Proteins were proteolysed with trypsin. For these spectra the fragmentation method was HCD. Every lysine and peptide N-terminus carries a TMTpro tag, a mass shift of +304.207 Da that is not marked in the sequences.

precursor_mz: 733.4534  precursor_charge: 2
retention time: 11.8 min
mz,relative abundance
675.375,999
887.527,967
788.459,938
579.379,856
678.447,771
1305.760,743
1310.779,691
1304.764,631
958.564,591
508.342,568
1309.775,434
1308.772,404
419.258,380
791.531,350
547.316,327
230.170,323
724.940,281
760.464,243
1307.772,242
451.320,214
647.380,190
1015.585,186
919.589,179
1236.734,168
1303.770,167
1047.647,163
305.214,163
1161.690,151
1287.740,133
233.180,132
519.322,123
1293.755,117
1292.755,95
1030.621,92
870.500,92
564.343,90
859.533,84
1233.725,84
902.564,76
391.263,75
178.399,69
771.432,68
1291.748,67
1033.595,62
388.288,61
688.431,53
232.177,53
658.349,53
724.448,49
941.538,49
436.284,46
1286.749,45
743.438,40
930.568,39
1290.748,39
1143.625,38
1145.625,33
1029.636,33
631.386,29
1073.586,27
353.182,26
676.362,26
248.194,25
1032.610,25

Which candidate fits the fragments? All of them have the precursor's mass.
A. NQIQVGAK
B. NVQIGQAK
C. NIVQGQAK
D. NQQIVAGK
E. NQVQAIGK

Select D (NQQIVAGK). Per candidate, the matched b and y ions number 10 for A, 4 for B, 4 for C, 14 for D and 8 for E.

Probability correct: 99%
Peaks accounted for: y1 (451.320), y2 (508.342), y3 (579.379), y4 (678.447), y5 (791.531), y6 (919.589), y7 (1047.647), b1 (419.258), b2 (547.316), b3 (675.375), b4 (788.459), b5 (887.527), b6 (958.564), b7 (1015.585), y6-NH3 (902.564), y7-NH3 (1030.621), b3-NH3 (658.349), b4-NH3 (771.432), b5-NH3 (870.500), b6-NH3 (941.538), a1 (391.263), a2 (519.322), a3 (647.380), a4 (760.464), a5 (859.533), a6 (930.568), precursor-H2O++ (724.448), precursor-NH3++ (724.940), cleaved tag (305.214)